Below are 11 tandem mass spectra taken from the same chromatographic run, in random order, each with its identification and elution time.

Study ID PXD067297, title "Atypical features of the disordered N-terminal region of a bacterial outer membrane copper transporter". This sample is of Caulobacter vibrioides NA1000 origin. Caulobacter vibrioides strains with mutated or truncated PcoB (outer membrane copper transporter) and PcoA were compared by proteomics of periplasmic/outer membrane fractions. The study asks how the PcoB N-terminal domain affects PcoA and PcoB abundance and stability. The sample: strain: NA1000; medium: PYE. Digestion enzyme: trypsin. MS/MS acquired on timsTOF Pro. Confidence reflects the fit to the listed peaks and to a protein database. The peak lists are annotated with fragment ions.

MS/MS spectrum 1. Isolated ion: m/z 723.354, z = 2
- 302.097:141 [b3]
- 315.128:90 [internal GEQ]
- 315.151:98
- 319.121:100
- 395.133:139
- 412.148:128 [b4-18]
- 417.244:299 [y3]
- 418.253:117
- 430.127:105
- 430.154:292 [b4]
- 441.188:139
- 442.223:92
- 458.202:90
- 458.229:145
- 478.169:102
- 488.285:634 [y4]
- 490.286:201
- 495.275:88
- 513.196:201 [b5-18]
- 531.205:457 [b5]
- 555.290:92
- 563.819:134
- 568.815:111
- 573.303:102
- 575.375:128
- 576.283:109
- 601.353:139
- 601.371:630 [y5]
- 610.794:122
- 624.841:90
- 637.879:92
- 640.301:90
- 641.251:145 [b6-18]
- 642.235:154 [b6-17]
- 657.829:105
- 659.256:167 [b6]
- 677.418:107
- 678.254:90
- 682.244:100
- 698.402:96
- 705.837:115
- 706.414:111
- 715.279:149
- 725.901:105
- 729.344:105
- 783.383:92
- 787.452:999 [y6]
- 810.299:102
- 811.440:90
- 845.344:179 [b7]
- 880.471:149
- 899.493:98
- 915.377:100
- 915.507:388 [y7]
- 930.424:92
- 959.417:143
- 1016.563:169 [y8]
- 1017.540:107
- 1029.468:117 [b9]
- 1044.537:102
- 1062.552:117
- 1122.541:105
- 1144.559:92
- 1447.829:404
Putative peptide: DGEQTQWLAELR
Confidence: confident
RT (min): 42.0

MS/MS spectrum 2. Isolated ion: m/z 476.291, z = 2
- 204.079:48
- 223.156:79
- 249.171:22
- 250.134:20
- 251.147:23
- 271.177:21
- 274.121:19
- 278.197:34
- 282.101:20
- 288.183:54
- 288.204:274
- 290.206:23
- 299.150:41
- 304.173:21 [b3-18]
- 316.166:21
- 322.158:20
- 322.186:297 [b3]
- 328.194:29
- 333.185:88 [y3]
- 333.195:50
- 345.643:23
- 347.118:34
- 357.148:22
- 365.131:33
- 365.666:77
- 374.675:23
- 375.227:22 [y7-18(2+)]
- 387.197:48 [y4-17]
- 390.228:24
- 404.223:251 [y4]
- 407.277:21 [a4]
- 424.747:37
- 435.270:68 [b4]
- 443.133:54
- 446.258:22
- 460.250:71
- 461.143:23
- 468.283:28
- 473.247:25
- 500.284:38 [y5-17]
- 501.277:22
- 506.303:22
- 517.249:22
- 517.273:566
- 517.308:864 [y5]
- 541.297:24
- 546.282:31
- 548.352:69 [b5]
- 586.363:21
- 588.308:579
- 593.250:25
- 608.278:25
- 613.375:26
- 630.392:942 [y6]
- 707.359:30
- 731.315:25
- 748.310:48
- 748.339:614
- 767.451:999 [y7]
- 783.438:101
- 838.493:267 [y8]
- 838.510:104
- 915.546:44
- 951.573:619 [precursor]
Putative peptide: LAHILATGR
Confidence: confident
Further peaks fit a co-eluting peptide: GFC(+57.02)AGGDIR, charge 2, m/z 476.72; its peaks: y2 288.20, y4 460.25, y5 517.27, y6 588.31, y7 748.34
RT (min): 19.7

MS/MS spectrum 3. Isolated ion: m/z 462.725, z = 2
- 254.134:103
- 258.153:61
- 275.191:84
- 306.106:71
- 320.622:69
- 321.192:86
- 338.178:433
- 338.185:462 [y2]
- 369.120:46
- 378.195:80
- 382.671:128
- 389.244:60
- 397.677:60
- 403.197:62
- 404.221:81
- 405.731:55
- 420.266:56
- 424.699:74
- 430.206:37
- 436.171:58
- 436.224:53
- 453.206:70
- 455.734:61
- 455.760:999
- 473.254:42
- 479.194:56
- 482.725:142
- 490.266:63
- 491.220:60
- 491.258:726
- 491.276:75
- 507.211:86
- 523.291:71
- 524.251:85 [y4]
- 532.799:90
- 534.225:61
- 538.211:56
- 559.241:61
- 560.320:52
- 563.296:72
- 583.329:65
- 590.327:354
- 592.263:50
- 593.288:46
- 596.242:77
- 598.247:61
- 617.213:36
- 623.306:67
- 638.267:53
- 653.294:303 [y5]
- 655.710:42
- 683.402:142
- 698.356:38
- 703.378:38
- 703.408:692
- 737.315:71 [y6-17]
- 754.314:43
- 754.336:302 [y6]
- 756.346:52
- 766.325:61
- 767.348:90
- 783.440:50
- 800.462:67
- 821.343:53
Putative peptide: GLTEADYR
Confidence: confident
RT (min): 16.7

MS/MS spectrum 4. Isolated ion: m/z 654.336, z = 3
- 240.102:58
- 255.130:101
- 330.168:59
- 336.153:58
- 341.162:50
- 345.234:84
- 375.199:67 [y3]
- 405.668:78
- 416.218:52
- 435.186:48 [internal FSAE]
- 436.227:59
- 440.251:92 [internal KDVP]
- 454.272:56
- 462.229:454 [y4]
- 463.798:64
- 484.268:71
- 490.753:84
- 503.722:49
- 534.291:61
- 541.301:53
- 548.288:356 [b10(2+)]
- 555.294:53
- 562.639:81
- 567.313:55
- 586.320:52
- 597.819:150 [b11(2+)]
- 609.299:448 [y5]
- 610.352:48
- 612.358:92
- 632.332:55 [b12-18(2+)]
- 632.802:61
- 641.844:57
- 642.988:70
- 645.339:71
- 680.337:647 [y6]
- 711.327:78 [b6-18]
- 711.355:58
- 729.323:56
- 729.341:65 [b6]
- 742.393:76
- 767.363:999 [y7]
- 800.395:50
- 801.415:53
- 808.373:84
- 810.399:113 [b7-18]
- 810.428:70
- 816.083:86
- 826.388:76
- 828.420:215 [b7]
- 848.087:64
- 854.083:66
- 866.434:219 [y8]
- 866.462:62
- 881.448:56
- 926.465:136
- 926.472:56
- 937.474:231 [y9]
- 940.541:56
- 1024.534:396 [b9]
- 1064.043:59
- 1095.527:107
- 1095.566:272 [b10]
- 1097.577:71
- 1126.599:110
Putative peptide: EENLKDVPVAVSAFSAER
Confidence: confident
RT (min): 38.0

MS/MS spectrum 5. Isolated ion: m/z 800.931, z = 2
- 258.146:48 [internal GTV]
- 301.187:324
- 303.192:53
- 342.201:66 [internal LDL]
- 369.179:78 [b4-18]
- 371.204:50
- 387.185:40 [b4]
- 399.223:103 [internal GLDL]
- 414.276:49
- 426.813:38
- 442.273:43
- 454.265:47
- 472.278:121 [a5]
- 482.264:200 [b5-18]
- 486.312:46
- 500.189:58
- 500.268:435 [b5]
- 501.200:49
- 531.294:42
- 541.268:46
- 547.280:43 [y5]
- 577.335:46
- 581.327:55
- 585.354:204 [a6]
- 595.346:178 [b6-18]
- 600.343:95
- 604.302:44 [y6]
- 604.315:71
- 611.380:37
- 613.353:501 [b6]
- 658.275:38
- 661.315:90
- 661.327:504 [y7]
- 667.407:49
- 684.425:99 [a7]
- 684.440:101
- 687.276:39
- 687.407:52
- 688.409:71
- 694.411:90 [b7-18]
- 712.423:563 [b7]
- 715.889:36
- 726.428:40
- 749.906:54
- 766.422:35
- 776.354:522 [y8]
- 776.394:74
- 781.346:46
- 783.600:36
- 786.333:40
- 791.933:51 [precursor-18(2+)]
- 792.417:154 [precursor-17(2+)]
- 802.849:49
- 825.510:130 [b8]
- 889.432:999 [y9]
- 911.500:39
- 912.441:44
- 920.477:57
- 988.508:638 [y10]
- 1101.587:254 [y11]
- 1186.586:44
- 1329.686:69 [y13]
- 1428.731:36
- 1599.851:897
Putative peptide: TGLDLLVIDGGDGTVR
Confidence: confident
RT (min): 47.5

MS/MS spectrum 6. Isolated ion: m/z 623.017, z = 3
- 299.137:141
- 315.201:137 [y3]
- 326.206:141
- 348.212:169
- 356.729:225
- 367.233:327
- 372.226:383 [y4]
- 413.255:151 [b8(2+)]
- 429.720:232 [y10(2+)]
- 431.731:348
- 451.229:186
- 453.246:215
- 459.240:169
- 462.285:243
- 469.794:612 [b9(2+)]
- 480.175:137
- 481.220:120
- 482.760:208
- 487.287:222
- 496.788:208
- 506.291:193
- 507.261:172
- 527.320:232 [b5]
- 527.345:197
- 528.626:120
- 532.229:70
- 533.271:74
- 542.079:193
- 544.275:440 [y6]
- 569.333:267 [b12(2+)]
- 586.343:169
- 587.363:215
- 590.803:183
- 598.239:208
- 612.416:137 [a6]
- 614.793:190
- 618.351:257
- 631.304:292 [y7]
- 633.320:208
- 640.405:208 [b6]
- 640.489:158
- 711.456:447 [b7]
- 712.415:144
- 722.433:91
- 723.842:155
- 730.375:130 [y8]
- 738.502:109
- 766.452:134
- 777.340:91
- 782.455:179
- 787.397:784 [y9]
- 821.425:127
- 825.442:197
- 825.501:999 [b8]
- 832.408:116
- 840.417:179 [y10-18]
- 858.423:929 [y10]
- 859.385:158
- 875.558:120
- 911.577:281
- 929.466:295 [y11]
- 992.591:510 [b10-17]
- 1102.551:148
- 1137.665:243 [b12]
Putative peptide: RLASVIANLAAGVSGDGAPK
Confidence: confident
RT (min): 47.2

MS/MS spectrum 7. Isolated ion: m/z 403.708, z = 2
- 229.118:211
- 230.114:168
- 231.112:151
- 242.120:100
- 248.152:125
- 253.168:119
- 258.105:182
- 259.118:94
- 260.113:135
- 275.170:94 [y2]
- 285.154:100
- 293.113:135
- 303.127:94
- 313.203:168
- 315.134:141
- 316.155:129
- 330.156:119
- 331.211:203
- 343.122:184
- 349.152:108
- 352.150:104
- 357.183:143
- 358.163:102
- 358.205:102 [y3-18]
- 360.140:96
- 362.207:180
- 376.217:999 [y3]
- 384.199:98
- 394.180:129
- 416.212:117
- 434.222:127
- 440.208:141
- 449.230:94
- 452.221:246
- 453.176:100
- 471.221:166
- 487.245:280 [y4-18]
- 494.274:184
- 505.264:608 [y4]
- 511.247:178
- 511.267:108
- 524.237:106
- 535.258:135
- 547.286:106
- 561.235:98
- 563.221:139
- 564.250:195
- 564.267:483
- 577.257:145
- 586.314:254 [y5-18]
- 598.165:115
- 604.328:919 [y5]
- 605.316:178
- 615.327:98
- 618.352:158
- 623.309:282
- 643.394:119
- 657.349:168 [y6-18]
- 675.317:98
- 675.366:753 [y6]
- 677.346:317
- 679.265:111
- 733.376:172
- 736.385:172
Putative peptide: MAVETQK
Confidence: confident
RT (min): 10.6

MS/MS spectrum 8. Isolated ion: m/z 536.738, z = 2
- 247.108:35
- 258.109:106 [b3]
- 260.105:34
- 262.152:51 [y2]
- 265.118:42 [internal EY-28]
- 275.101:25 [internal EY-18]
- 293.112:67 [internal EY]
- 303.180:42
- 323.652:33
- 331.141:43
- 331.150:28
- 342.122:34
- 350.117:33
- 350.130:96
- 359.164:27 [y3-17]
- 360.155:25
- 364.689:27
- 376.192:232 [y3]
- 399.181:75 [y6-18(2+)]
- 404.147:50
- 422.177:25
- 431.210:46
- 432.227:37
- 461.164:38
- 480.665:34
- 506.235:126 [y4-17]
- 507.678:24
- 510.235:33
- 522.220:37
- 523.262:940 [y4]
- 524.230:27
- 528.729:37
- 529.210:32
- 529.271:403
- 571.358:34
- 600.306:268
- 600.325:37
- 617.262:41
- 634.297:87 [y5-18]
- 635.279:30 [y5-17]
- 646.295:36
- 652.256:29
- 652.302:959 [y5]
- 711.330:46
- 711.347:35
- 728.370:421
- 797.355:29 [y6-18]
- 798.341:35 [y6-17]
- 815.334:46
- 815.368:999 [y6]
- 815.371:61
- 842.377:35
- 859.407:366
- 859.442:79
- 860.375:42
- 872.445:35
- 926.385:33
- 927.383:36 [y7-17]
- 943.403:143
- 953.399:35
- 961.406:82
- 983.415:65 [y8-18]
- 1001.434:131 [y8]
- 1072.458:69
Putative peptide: AGEYEFNSR
Confidence: confident
Further peaks fit a co-eluting peptide: TIMQAPEQR, charge 2, m/z 537.27; its peaks: y2 303.18, y4 529.27, y5 600.31, y6 728.37, y7 859.41
RT (min): 17.9

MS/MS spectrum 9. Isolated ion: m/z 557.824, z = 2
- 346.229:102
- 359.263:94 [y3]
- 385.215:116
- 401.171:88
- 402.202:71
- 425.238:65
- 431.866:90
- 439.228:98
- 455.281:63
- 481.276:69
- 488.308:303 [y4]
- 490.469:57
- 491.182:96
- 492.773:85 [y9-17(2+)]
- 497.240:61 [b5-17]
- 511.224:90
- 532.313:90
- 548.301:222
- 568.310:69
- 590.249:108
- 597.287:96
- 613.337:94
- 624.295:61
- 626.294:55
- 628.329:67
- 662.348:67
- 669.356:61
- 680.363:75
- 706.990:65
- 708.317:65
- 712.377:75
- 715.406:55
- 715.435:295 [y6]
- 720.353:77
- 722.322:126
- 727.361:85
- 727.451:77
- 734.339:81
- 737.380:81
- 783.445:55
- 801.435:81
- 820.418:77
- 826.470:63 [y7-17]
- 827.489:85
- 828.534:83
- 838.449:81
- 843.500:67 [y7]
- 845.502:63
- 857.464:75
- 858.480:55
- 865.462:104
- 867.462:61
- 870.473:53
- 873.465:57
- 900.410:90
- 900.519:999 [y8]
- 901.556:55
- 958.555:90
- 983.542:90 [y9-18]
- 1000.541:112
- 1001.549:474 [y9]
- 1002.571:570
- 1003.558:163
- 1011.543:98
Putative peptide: ITGQNLEVLK
Confidence: confident
RT (min): 29.5

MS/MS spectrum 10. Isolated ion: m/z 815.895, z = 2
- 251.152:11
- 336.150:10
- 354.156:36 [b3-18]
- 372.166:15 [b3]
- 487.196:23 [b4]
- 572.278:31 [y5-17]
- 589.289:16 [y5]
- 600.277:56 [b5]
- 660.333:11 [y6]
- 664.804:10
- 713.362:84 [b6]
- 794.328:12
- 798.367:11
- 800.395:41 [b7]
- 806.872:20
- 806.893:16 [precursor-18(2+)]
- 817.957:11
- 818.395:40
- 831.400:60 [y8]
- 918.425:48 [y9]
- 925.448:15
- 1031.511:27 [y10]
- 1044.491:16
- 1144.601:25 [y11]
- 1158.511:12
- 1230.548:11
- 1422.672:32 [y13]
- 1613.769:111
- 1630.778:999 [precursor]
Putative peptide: HAYDLLSNGADAVER
Confidence: confident
RT (min): 30.6

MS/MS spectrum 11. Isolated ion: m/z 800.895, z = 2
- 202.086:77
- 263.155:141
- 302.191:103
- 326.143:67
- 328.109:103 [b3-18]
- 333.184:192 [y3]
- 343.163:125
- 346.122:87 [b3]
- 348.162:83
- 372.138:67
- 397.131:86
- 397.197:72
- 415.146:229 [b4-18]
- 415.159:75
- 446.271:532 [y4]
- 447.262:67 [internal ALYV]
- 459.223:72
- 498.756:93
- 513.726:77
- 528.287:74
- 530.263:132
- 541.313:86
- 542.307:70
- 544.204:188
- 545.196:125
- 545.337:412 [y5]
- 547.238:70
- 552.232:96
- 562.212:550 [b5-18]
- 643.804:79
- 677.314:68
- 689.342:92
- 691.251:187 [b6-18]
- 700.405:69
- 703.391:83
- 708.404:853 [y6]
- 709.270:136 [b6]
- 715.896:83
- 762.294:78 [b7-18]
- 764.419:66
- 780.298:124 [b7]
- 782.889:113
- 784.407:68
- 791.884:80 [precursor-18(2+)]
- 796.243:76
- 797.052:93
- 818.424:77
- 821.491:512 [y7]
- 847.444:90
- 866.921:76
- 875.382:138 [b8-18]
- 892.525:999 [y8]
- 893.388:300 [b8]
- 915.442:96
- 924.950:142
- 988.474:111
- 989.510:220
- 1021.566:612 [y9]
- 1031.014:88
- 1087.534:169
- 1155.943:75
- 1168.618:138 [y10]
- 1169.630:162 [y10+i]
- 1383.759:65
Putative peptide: ESESFEALYVLASR
Confidence: confident
RT (min): 48.6